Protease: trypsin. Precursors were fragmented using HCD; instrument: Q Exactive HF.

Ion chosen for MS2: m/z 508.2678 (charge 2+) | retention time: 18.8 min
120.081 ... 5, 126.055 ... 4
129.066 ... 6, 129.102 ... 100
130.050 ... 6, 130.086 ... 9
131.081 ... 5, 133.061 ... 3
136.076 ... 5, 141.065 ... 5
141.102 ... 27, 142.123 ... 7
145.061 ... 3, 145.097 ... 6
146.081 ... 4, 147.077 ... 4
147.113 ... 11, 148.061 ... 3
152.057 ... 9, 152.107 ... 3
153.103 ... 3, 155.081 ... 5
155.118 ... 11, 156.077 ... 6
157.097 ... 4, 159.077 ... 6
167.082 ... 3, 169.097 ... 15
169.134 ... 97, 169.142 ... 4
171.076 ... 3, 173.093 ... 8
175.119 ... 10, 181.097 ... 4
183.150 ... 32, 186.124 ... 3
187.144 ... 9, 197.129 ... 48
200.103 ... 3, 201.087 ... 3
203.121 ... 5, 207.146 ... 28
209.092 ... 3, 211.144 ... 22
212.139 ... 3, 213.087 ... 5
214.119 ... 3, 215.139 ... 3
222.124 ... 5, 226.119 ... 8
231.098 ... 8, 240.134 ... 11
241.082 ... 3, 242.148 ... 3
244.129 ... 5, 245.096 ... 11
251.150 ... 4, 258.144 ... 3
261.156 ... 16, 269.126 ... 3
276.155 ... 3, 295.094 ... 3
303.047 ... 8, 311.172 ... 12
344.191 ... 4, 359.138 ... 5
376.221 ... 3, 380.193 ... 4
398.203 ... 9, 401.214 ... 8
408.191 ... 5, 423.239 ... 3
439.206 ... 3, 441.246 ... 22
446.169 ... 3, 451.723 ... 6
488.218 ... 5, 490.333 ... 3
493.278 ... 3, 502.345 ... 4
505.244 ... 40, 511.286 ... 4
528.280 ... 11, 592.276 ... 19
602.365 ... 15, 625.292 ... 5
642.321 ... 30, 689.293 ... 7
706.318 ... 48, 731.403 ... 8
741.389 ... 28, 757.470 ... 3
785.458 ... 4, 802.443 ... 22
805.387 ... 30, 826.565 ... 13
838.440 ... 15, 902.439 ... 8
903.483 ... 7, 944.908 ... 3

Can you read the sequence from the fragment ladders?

Taking the precursor at m/z 508.2678 with its charge of 2+, we get a neutral mass of 1014.521 Da.

Start at 19.018 (water plus a proton) and follow the y series from the C-terminus:
y1 147.113: +128.095 = K
y2 261.156: +114.043 = N
y3 408.191: +147.035 = M(+15.99)
y4 505.244: +97.053 = P
y5 592.276: +87.032 = S
y6 706.318: +114.042 = N
y7 805.387: +99.069 = V
y8 902.439: +97.052 = P
What remains between the final y ion and the whole peptide (MH+)? 113.09 = L/I

The b ladder begins at 1.007 (a proton) and is read from the N-terminus:
b2 211.144: +210.137 = tentatively L/I + P, order unknown
b ion 511.286: +300.142 = tentatively H + Y, or N + W, order unknown

We match the spectrum to LPVNSPM(ox)NK, calculated mass 1014.517 Da. Note that the steps do not separate L from I.

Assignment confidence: high
Peak assignments: 129.102: y1-H2O; 130.086: y1-NH3; 147.113: y1; 183.150: a2; 211.144: b2; 244.129: y2-NH3; 261.156: y2; 311.172: int. PVN; 344.191: y3-CH4SO; 359.138: int. PM(ox)N; 398.203: int. PVNS; 408.191: y3; 441.246: y4-CH4SO; 446.169: int. NSPM(ox); 451.723: y8(2+); 488.218: y4-NH3; 493.278: b5-H2O; 505.244: y4; 511.286: b5; 528.280: y5-CH4SO; 592.276: y5; 642.321: y6-CH4SO; 689.293: y6-NH3; 706.318: y6; 741.389: y7-CH4SO; 805.387: y7; 838.440: y8-CH4SO; 902.439: y8